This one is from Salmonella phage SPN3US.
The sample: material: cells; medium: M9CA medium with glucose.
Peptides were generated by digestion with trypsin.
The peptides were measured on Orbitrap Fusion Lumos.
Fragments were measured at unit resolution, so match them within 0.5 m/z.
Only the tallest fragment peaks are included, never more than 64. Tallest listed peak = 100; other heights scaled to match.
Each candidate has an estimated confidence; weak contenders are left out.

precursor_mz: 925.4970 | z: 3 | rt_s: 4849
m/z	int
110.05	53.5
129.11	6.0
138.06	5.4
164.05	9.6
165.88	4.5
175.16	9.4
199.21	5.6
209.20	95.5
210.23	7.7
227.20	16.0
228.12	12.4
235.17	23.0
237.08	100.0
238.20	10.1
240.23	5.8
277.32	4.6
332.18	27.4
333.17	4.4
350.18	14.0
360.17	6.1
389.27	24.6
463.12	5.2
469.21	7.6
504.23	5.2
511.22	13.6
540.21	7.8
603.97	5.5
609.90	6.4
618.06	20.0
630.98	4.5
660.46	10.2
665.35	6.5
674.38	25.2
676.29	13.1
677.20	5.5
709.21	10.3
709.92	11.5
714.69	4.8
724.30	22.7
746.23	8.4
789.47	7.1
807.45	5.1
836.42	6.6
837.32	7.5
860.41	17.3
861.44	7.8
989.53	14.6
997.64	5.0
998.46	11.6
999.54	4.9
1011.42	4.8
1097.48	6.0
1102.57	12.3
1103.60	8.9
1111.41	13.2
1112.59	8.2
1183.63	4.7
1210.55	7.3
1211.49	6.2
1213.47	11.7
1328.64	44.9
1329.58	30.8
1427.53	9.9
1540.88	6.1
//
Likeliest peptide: HVITEEKPHYIVPEIEAIATDTLR (prob. 99%)
Modified residues: none; Molecular formula: C125H200N32O39; Monoisotopic mass: 2773.4650 Da; Mass error: +1.5 ppm; Explained intensity: 66%; Bonds covered: 15 of 23; Observed mass: 2773.469 Da
Peak labels: 237.08: b2 | 209.20: a2 | 110.05: Imm-H | 1328.64: y12 | 1329.58: y12 isotope | 332.18: b3-18 | 674.38: b11^2+ | 389.27: y3 | 724.30: b12^2+ or b19^3+ | 618.06: b10^2+ | 860.41: y8 | 989.53: y9 | 350.18: b3 | 676.29: y6 | 1102.57: y10 | 1213.47: y21^2+ or y11-18 | 709.21: b6 | 175.16: y1 | 1103.60: y10 isotope | 861.44: y8 isotope | 837.32: b7 | 789.47: y7 | 1540.88: y14 | 677.20: y6 isotope | 504.23: y4